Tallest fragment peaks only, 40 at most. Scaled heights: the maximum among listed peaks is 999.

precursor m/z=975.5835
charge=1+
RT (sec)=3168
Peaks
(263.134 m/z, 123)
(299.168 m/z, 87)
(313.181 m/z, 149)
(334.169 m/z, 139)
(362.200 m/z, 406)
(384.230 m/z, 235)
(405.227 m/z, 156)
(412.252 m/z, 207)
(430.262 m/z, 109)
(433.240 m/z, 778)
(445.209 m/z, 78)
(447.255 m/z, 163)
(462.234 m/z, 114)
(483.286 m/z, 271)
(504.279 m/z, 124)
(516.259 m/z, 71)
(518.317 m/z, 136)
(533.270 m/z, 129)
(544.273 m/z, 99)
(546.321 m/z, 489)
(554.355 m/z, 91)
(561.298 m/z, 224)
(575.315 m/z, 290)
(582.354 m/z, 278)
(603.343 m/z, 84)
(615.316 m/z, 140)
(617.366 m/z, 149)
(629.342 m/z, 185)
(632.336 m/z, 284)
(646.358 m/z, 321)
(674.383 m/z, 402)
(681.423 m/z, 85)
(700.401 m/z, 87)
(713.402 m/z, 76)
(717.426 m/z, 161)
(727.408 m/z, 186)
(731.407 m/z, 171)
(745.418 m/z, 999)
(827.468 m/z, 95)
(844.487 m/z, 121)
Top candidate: VYVAIQAVL [confident, 98%]
PTMs: none | Chemical formula: C47H78N10O12 | Theoretical neutral mass: 974.5801 Da | Precursor error: -3.9 ppm | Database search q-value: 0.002 | Protein match: Actin-related protein 2 (ACTR2, P61160) | Precursor neutral mass: 974.576 Da | Residues whose order the peaks leave open: V1-Y2
What each peak is:
mz,ion
263.134,b2
299.168,int QAV
313.181,int AIQ
334.169,int YVA
362.200,b3
412.252,y4-18
430.262,y4
433.240,b4
447.255,int YVAI
546.321,b5
674.383,b6
717.426,a7
727.408,b7-18
745.418,b7
827.468,b8-17
844.487,b8

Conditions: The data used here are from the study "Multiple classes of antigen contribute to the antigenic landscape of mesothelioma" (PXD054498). The sample analysed here came from Homo sapiens. Recorded for this sample: material: pleural effusion cells; clinical group: epithelioid malignant pleural mesothelioma; extract: HLA class I peptides (W6/32 immunoprecipitation). The peptides went into the measurement without being digested by a protease. The spectra were recorded on Bruker Daltonics timsTOF series.